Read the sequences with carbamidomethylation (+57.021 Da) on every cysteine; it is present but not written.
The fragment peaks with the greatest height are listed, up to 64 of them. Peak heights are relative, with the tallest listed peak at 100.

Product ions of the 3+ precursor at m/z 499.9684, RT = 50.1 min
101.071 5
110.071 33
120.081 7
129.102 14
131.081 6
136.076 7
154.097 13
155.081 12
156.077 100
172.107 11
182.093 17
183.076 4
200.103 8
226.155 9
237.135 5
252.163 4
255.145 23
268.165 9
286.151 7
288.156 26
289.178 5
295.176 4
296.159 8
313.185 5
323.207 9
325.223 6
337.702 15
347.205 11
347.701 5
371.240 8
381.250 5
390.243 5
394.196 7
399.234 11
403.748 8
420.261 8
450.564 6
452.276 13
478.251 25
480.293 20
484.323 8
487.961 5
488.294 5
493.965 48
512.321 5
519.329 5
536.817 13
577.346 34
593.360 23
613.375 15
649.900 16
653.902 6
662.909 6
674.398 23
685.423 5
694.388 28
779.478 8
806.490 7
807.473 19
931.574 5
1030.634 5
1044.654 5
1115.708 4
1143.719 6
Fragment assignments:
ion	m/z
y1	156.077
precursor-H2O+++	493.965
y5	577.346
Imm-H	110.071
b6-NH3	694.388
y10++	593.360
y2	255.145
y6	674.398
y4	480.293
b7-NH3	807.473
b2-H2O	182.093
y11++	649.900
y6++	337.702
b11-H2O++	613.375
y9++	536.817
b8-H2O++	452.276
b6-H2O++	347.205
internal IER	399.234
a2	172.107
internal PPK	323.207
internal PK	226.155
internal PPPK	420.261
b2	200.103
b7-H2O++	403.748
b3-NH3	296.159
internal ER	286.151
b7-H2O	806.490
b12-H2O++	662.909
internal PKV	325.223
b6-NH3++	347.701
internal IIER	512.321
a1	101.071
internal PPPKV	519.329
y2-H2O	237.135
y5++	289.178
y12++	685.423
b3	313.185
b3-H2O	295.176
b2-NH3	183.076
Possible identities:
* QAIIERIPPPKVH (almost certain)
Calculated monoisotopic mass: 1496.8827 Da
Mass error: +0.4 ppm
Explained intensity: 74%
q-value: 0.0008
Source protein: Translation factor GUF1, mitochondrial (GUF1, Q8N442)
Location: 237-249
Precursor neutral mass: 1496.883 Da
Specificity: one end was not made by the enzyme

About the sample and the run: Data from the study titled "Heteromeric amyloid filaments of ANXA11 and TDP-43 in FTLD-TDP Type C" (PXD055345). Source species: Homo sapiens. Recorded for this sample: material: prefrontal cortex, sarkosyl-insoluble filament extract; clinical group: FTLD-TDP type C; extract: sarkosyl-insoluble, chymotrypsin digest; fraction: 4. For digestion, chymotrypsin was used. Instrument = Q Exactive Plus; fragmentation = HCD.